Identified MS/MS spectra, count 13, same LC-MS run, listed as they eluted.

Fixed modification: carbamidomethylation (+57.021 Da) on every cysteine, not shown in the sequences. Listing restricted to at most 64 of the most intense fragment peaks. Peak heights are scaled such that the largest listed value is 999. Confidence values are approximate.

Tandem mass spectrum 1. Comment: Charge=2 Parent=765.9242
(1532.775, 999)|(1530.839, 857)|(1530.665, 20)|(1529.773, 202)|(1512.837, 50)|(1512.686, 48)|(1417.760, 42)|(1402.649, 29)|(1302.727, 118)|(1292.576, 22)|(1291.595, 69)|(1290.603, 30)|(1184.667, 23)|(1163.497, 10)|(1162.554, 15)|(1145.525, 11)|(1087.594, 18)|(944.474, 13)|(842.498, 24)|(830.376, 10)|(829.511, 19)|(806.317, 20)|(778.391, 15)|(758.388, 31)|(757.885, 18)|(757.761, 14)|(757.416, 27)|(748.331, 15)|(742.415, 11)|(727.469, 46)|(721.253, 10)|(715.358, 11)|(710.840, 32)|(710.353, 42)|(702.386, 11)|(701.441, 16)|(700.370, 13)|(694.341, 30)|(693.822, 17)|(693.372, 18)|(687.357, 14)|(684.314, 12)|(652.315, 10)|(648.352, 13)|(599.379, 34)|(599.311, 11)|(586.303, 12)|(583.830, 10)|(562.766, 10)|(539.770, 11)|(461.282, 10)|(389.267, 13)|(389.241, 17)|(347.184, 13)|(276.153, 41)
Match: LDSKEEQLKIAEK [0.90]
Theoretical neutral mass: 1529.8301 Da
Mass error: +2.5 ppm
Share of listed intensity explained: 36%
Neutral mass: 1529.834 Da
Order not fixed by the main ion series: S3-K4, L8-I10, E12-K13
Explained peaks: 276.153: y2 +EK | 829.511: y7 | 1087.594: y9 +EE | 1302.727: y11 +SK | 1417.760: y12 +D | 830.376: b7 | 1184.667: b10 +LKI | 700.370: y12-H2O++ | 684.314: b6-H2O | 583.830: b10-H2O++ | 757.416: precursor-NH3++ | 1530.839: precursor
Probable second peptide in the scan: LKECCDKPLLEK, 2+, precursor 766.89. Ions: 389.241: y3 | 727.469: y6 | 806.317: b6 | 842.498: y7 | 1162.554: y9 | 1291.595: y10

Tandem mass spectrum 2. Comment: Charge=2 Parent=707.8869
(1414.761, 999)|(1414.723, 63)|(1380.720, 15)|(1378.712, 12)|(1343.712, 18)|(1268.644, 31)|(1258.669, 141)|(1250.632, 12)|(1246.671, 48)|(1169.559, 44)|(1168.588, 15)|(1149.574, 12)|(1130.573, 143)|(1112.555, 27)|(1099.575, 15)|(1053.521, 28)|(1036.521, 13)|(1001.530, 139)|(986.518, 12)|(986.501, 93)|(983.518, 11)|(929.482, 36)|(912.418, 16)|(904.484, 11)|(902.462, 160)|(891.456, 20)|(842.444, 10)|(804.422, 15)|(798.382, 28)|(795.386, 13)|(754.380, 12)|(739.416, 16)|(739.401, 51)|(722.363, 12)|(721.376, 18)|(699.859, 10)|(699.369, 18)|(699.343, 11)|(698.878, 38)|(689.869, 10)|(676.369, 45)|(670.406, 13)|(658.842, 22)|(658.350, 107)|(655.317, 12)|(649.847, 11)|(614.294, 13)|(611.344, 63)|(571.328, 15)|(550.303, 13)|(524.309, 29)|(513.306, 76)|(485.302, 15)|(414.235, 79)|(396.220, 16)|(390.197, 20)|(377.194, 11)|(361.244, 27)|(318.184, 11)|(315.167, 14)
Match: VGKEVYQSYLTK [0.99]
Theoretical neutral mass: 1413.7504 Da
Mass error: +6.3 ppm
Share of listed intensity explained: 76%
Neutral mass: 1413.759 Da
Order not fixed by the main ion series: L10-T11
Explained peaks: 361.244: y3 +LTK | 524.309: y4 +Y | 611.344: y5 +S | 739.401: y6 +Q | 902.462: y7 +Y | 1001.530: y8 +V | 1130.573: y9 +E | 1258.669: y10 +K | 658.350: y11++ +G | 414.235: b4 | 513.306: b5 +V | 676.369: b6 +Y | 804.422: b7 +Q | 891.456: b8 +S | 1268.644: b11 +YLT | 722.363: y6-NH3 | 983.518: y8-H2O | 1112.555: y9-H2O | 396.220: b4-H2O | 1036.521: b9-H2O | 1250.632: b11-H2O | 698.878: precursor-H2O++ | 699.369: precursor-NH3++ | 1414.761: precursor | 315.167: int. GKE
Probable second peptide in the scan: AVFIGSGDVGNPKR, 2+, precursor 708.89. Ions: 318.184: b3 | 571.328: y5 | 842.444: y8 | 929.482: y9 | 986.501: y10

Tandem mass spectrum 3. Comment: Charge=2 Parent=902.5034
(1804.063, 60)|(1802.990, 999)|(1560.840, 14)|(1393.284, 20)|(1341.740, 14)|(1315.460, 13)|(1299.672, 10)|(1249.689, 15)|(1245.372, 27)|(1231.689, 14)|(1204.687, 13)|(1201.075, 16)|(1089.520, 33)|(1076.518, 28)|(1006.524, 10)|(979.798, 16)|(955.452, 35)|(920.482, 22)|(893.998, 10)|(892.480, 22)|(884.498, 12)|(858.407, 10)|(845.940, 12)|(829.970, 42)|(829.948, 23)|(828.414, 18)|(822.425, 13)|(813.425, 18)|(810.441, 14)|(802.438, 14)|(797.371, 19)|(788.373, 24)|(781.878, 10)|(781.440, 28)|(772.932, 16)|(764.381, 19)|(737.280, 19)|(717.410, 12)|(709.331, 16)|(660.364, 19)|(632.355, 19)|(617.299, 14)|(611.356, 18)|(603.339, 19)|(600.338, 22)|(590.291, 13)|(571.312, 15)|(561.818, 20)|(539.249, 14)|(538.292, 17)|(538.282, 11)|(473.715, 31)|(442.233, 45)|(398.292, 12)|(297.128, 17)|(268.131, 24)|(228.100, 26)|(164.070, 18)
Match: LAQELEHVGKVDQLPK [0.90]
Theoretical neutral mass: 1802.9890 Da
Mass error: +1.8 ppm
Share of listed intensity explained: 10%
Neutral mass: 1802.992 Da
Order not fixed by the main ion series: L1-A2, Q3-E4, E6-V8, G9-V11, Q13-L14, P15-K16
Explained peaks: 600.338: y5 | 1249.689: y11 | 810.441: y14++ +QEL | 442.233: b4 | 920.482: b8 | 1204.687: b11 +GKV | 660.364: b12++ +D | 1560.840: b14 +QL | 1231.689: y11-H2O | 538.292: b5-NH3 | 893.998: precursor-NH3++

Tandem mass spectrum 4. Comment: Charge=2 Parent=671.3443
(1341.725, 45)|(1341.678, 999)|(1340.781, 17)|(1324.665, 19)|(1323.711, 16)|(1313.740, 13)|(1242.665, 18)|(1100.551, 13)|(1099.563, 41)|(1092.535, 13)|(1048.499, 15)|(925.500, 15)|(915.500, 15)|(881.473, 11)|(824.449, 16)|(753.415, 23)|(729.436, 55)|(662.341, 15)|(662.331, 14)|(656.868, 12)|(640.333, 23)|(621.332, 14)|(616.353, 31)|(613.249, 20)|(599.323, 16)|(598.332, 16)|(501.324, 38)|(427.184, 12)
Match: IESSTAISTFSAK [0.90]
Theoretical neutral mass: 1340.6824 Da
Mass error: -6.2 ppm
Share of listed intensity explained: 9%
Neutral mass: 1340.674 Da
Order not fixed by the main ion series: I1-E2, S8-K13
Explained peaks: 640.333: y6 | 753.415: y7 +I | 824.449: y8 +A | 925.500: y9 +T | 1099.563: y11 +SS | 662.341: precursor-H2O++

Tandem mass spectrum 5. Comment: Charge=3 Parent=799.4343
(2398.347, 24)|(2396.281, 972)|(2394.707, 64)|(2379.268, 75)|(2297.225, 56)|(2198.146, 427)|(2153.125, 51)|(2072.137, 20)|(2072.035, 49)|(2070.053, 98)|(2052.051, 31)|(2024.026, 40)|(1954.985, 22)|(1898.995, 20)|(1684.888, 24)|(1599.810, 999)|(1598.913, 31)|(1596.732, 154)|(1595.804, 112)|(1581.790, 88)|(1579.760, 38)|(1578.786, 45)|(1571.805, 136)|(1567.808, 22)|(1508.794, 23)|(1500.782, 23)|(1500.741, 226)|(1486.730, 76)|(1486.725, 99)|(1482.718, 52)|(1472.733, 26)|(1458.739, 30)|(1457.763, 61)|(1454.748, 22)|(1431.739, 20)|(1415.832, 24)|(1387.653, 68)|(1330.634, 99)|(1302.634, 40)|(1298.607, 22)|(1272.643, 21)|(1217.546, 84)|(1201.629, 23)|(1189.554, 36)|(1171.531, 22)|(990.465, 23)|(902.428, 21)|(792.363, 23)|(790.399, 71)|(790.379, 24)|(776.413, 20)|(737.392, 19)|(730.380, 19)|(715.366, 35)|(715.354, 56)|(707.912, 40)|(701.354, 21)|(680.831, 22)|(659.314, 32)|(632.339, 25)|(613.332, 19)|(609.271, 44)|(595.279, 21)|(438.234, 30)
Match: VVKGNDVIDAIANTEKGANDKPK [0.90]
Theoretical neutral mass: 2395.2707 Da
Mass error: +4.3 ppm
Share of listed intensity explained: 35%
Neutral mass: 2395.281 Da
Order not fixed by the main ion series: G4-N5, D9-A12, N13-K21, P22-K23
Explained peaks: 1201.629: y11 | 1571.805: y15 | 1684.888: y16 +I | 1898.995: y18 +DV | 2070.053: y20 +GN | 2198.146: y21 +K | 2297.225: y22 +V | 613.332: b6 | 2153.125: b21 | 2052.051: y20-H2O | 2396.281: precursor

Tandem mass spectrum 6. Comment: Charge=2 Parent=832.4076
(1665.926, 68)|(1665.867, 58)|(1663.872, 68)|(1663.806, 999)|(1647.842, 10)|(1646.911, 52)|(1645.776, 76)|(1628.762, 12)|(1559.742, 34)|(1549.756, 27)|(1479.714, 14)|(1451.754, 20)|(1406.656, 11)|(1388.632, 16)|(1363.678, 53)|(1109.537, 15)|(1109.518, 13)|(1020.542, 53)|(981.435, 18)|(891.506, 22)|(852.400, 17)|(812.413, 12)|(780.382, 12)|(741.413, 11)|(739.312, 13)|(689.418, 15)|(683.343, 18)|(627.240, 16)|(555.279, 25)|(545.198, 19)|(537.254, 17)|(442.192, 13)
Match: NWDEVEAMKEATLK [0.90]
Theoretical neutral mass: 1662.7923 Da
Mass error: +5.0 ppm
Share of listed intensity explained: 66%
Neutral mass: 1662.801 Da
Order not fixed by the main ion series: D3-E4, A7-M8, K9-K14
Explained peaks: 689.418: y6 | 891.506: y8 +AM | 1020.542: y9 +E | 1363.678: y12 +DEV | 1549.756: y13 +W | 545.198: b4 | 627.240: b5-NH3 | 1663.806: precursor
Probable second peptide in the scan: SPEQLKELSDMMQK, 2+, precursor 832.41. Ions: 442.192: b4 | 537.254: y4 | 555.279: b5 | 739.312: y6 | 812.413: b7 | 852.400: y7 | 981.435: y8 | 1109.537: y9 | 1479.714: y12

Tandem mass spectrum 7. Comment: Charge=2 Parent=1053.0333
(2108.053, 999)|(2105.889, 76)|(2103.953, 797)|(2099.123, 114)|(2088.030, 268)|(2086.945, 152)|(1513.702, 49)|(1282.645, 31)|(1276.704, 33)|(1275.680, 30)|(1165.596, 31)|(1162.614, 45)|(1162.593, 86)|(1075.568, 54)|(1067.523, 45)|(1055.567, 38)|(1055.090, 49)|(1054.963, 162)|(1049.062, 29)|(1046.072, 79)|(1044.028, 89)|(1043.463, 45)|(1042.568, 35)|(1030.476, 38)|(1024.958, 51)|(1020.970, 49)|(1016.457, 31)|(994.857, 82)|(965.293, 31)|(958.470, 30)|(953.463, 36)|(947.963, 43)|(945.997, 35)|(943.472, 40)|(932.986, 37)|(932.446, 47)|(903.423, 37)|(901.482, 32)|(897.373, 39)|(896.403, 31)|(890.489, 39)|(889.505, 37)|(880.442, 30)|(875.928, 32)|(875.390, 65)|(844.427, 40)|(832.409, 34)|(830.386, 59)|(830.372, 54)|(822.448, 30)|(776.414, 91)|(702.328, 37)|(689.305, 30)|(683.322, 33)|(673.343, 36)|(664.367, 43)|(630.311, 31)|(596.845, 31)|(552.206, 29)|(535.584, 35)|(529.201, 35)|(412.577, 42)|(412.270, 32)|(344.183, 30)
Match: EILSEEEISWLNSYHKK [0.90]
Theoretical neutral mass: 2104.0477 Da
Mass error: +2.1 ppm
Share of listed intensity explained: 13%
Neutral mass: 2104.052 Da
Order not fixed by the main ion series: E1-E7, N12-Y14, H15-K17
Explained peaks: 412.270: y3 +HKK | 776.414: y6 +NSY | 889.505: y7 +L | 1075.568: y8 +W | 1162.593: y9 +S | 1275.680: y10 +I | 830.372: b7 | 943.472: b8 +I | 1030.476: b9 +S | 683.322: b6-H2O | 1513.702: b13-NH3 | 1044.028: precursor-H2O++

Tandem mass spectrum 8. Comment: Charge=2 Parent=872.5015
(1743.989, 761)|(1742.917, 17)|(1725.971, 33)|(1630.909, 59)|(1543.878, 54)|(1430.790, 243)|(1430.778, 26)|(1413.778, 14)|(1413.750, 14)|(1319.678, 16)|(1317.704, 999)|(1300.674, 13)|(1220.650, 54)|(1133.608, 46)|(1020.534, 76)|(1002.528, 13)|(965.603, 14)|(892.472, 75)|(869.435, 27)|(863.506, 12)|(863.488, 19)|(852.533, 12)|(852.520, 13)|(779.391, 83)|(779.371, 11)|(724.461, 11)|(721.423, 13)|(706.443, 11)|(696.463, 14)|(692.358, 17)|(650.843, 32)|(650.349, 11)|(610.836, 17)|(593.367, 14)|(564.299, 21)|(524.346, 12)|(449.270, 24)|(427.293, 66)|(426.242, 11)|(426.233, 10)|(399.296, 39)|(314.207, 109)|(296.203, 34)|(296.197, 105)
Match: ISILPSLQLSQDSSKK [0.99]
Theoretical neutral mass: 1742.9778 Da
Mass error: +6.1 ppm
Share of listed intensity explained: 92%
Neutral mass: 1742.988 Da
Order not fixed by the main ion series: S13-K16
Explained peaks: 449.270: y4 | 564.299: y5 +D | 692.358: y6 +Q | 779.391: y7 +S | 892.472: y8 +L | 1020.534: y9 +Q | 1133.608: y10 +L | 1220.650: y11 +S | 1317.704: y12 +P | 1430.790: y13 +L | 1543.878: y14 +I | 1630.909: y15 +S | 314.207: b3 +ISI | 427.293: b4 +L | 524.346: b5 +P | 724.461: b7 +SL | 852.520: b8 +Q | 965.603: b9 +L | 1002.528: y9-H2O | 1300.674: y12-NH3 | 650.349: y12-H2O++ | 650.843: y12-NH3++ | 1413.750: y13-NH3 | 296.197: b3-H2O | 593.367: b6-H2O | 399.296: a4 | 696.463: a7 | 863.488: precursor-H2O++ | 1743.989: precursor | 426.233: int. PSLQ

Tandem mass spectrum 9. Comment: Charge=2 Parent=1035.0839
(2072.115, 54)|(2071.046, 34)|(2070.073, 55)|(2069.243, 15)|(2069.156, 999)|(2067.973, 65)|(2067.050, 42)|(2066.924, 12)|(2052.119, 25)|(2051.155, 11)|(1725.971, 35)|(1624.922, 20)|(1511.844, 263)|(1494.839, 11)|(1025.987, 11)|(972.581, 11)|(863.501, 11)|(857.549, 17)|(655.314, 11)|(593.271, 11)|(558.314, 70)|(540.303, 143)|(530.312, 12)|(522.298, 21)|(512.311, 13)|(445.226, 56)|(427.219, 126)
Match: TEITIPQSQVDLLNELKK [0.90]
Theoretical neutral mass: 2068.1416 Da
Mass error: +5.6 ppm
Share of listed intensity explained: 82%
Neutral mass: 2068.153 Da
Order not fixed by the main ion series: T1-I3, P6-V10, L12-K18
Explained peaks: 857.549: y7 | 972.581: y8 +D | 1511.844: y13 | 1624.922: y14 +I | 1725.971: y15 +T | 863.501: y15++ | 445.226: b4 | 558.314: b5 +I | 1494.839: y13-NH3 | 427.219: b4-H2O | 540.303: b5-H2O | 2069.156: precursor

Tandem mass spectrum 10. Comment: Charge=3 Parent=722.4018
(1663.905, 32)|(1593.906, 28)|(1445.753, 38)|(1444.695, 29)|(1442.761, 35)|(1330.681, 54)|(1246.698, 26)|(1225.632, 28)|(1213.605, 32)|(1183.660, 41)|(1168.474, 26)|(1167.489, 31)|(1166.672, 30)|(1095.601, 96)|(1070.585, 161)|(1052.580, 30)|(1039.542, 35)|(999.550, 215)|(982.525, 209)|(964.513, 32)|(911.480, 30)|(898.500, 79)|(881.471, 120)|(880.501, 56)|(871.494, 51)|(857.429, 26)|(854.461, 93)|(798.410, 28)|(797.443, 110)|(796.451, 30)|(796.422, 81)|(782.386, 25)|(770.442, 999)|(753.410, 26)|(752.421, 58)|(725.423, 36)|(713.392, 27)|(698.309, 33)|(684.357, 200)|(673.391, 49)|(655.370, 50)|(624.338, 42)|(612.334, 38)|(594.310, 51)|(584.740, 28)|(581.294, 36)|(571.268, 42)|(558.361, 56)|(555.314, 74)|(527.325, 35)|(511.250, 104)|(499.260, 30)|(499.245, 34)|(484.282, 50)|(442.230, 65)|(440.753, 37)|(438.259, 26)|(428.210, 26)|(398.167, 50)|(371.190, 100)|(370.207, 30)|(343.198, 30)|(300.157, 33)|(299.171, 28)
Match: IADALAELGQLATQPDANIIK [0.99]
Theoretical neutral mass: 2164.1739 Da
Mass error: +4.4 ppm
Share of listed intensity explained: 74%
Neutral mass: 2164.184 Da
Order not fixed by the main ion series: I1-D3, A17-K21
Explained peaks: 558.361: y5 | 673.391: y6 +D | 770.442: y7 +P | 898.500: y8 +Q | 999.550: y9 +T | 1070.585: y10 +A | 1183.660: y11 +L | 300.157: b3 +IAD | 371.190: b4 +A | 484.282: b5 +L | 555.314: b6 +A | 684.357: b7 +E | 797.443: b8 +L | 854.461: b9 +G | 982.525: b10 +Q | 1095.601: b11 +L | 655.370: y6-H2O | 752.421: y7-H2O | 753.410: y7-NH3 | 880.501: y8-H2O | 881.471: y8-NH3 | 440.753: y8-H2O++ | 1052.580: y10-H2O | 1663.905: y16-H2O | 964.513: b10-H2O | 343.198: a4 | 299.171: int. LGQ | 370.207: int. GQLA | 398.167: int. PDAN | 511.250: int. PDANI | 624.338: int. PDANII

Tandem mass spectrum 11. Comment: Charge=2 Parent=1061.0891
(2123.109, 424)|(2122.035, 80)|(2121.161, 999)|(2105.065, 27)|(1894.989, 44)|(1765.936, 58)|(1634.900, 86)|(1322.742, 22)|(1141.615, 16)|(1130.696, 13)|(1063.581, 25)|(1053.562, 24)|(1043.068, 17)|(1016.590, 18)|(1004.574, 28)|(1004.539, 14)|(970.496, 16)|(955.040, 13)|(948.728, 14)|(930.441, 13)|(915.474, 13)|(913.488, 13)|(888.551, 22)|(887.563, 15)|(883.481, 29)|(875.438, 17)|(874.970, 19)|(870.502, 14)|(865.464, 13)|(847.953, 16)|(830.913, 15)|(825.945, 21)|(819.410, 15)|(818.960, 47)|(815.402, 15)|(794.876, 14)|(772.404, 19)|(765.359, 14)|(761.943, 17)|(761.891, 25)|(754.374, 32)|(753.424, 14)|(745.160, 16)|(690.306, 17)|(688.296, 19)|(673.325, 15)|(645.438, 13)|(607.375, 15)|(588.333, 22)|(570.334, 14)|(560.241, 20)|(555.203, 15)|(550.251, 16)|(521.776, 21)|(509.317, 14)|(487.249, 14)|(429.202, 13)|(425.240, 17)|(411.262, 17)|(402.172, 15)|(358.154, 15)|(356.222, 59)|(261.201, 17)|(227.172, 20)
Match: IIEMPTSGYIEKDLSAILK [0.90]
Theoretical neutral mass: 2120.1439 Da
Mass error: +9.3 ppm
Share of listed intensity explained: 52%
Neutral mass: 2120.164 Da
Order not fixed by the main ion series: P5-S7, G8-I10, K12-K19
Explained peaks: 887.563: y8 | 1016.590: y9 +E | 1634.900: y15 | 1765.936: y16 +M | 883.481: y16++ | 1894.989: y17 +E | 1004.539: y18++ +I | 227.172: b2 +II | 356.222: b3 +E | 487.249: b4 +M | 772.404: b7 +PTS | 874.970: y16-NH3++ | 754.374: b7-H2O | 830.913: b15-NH3++ | 2121.161: precursor

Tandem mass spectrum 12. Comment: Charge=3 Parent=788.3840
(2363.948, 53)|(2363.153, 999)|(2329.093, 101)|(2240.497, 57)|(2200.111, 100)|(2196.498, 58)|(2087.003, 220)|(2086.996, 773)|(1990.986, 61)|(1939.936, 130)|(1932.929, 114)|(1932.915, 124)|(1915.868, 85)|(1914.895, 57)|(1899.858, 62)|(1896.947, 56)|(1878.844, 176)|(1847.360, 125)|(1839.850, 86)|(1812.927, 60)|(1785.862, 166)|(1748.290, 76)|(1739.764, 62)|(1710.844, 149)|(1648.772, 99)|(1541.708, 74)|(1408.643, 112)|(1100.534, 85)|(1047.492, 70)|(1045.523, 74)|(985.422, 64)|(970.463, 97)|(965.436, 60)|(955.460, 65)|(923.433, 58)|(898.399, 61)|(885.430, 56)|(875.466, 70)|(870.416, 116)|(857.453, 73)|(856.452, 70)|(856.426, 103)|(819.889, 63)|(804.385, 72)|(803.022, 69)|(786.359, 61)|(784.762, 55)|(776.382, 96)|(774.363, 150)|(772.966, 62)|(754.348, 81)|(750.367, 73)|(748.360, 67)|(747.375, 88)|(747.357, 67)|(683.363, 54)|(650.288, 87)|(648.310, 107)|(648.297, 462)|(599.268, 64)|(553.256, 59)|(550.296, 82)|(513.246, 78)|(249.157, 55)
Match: YIFETHFHADFVSGHLDLSK [0.90]
Theoretical neutral mass: 2362.1382 Da
Mass error: -3.4 ppm
Share of listed intensity explained: 36%
Neutral mass: 2362.130 Da
Order not fixed by the main ion series: T5-F11, S13-K20
Explained peaks: 856.452: y8 | 1939.936: y17 | 970.463: y17++ | 2086.996: y18 +F | 2200.111: y19 +I | 1100.534: y19++ | 553.256: b4 | 1408.643: b11 | 754.348: b12++ +V | 249.157: a2 | 2363.153: precursor | 857.453: y8 isotope

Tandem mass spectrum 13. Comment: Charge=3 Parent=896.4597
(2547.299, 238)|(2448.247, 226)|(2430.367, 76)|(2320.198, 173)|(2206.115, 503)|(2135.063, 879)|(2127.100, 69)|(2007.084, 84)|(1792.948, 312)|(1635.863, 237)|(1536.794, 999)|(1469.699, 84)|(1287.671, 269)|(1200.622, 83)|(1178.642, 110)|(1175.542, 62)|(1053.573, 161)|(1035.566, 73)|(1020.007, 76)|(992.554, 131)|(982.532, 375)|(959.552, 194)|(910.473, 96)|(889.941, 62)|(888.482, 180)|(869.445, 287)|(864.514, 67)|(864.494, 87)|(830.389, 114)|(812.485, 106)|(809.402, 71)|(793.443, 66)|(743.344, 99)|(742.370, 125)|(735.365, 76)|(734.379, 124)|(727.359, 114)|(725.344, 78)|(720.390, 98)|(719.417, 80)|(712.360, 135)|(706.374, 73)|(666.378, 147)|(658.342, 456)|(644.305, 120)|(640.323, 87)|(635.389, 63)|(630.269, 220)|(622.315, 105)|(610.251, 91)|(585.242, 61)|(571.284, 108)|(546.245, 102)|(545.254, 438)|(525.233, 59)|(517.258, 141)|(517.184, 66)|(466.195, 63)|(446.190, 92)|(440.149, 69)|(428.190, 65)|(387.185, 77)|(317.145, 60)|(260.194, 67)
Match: STEQVISENADLISFALYEM(+15.99)GIKI [0.90]
Theoretical neutral mass: 2686.3412 Da
Mass error: +6.0 ppm
Share of listed intensity explained: 26%
Neutral mass: 2686.357 Da
Order not fixed by the main ion series: S1-Q4, S7-I13, E19-I22, K23-I24
Explained peaks: 260.194: y2 +KI | 706.374: y6 | 869.445: y7 +Y | 982.532: y8 +L | 1053.573: y9 +A | 1200.622: y10 +F | 1287.671: y11 +S | 446.190: b4 | 545.254: b5 +V | 658.342: b6 +I | 1035.566: y9-H2O | 640.323: b6-H2O | 727.359: b7-H2O | 1469.699: b14-H2O | 440.149: int. YEM(+15.99)
Probable second peptide in the scan: VVVLADYGAFVEIAPGVEGLIHVSEMSWSTHLR, 4+, precursor 896.22. Ions: 888.482: b9 | 2135.063: y19 | 2206.115: y20 | 2448.247: y22 | 2547.299: y23

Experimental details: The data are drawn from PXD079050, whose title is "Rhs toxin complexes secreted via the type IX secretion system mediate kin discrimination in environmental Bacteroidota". The sample is from Chryseobacterium nematophagum. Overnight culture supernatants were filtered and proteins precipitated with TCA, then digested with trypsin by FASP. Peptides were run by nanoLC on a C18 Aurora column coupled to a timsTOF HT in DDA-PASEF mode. Experimental condition: material: culture supernatant (secreted proteins); time: overnight culture; extract: TCA precipitation. Proteolysis: trypsin. The measurements were made on timsTOF HT.